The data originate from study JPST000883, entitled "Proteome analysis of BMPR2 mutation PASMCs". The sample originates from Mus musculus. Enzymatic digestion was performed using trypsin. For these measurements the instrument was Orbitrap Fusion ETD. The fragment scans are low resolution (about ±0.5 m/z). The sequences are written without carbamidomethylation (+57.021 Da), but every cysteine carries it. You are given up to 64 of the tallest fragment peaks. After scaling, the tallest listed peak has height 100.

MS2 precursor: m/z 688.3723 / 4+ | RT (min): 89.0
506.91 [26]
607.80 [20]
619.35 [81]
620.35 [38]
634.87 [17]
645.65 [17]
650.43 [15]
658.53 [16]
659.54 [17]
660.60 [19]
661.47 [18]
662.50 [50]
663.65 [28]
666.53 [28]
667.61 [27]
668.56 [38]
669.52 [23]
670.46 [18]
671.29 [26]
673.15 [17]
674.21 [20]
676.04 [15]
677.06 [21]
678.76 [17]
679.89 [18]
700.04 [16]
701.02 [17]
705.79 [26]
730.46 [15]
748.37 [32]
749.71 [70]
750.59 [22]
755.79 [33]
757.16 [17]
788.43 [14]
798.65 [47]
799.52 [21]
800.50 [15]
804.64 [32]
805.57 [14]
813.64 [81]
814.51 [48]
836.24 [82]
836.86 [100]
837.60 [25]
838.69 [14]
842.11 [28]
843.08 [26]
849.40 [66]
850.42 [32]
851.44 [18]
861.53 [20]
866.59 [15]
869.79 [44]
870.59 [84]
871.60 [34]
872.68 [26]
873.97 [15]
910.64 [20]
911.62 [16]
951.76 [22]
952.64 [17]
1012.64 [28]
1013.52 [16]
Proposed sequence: LLLFPFLSPQKDPEIYTEPEVFK
ID confidence: confident, 99%
Modifications: none; Error: -0.6 ppm; Bonds covered: 6 of 22; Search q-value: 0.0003; Residues whose order the peaks leave open: L1-S8, P9-E14, P19-K23
Ion assignments:
* 619.35 = y5
* 620.35 = y5+i
* 748.37 = y6
* 804.64 = y20^3 or b14-H2O^2
* 813.64 = b14^2
* 849.40 = y7
* 850.42 = y7+i
* 869.79 = b15^2
* 910.64 = y15^2
* 951.76 = b16^2
* 1012.64 = y8
* 1013.52 = y8+i